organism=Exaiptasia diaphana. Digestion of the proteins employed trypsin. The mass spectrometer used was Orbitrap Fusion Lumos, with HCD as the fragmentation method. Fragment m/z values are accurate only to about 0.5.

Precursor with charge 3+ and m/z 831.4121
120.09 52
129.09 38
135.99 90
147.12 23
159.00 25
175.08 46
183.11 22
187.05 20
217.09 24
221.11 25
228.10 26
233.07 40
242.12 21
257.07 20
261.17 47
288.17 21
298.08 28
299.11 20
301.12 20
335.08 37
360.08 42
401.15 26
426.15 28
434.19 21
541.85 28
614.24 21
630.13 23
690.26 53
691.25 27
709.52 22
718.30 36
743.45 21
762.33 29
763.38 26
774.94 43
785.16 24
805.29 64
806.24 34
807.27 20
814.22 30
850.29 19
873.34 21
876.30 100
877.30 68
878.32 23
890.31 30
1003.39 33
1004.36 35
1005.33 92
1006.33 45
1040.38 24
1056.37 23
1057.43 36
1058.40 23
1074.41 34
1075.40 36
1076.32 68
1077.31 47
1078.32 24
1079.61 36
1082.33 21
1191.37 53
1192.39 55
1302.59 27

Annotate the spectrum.
y1 (175.08) | y2 (288.17) | y3 (401.15) | y5 (690.26) | y6 (805.29) | y7 (876.30) | y8 (1005.33) | y9 (1076.32) | y10 (1191.37) | y12 2+ (718.30) | y13 2+ (762.33) | y19 2+ (1079.61) | b2 (221.11) | b3 (335.08) | b10 (1057.43) | b6-H2O (614.24) | b10-NH3 (1040.38) | F immonium (120.09) | Y immonium (135.99) | y5 isotope (691.25) | y6 isotope (806.24) | y7 isotope (877.30) | y8 isotope (1006.33) | y9 isotope (1077.31)

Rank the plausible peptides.
YGNPTVKPISPFDAEADC[Carbamidomethyl]ELLR
Match confidence: very strong, 99%

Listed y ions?
y1, y2, y3, y5, y6, y7, y8, y9, y10, y12, y13 and y19.

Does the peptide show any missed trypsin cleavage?
There are none.

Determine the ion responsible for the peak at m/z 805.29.
You are looking at y6 at m/z 805.29, which corresponds to the last 6 residues (DCELLR), charge 1+.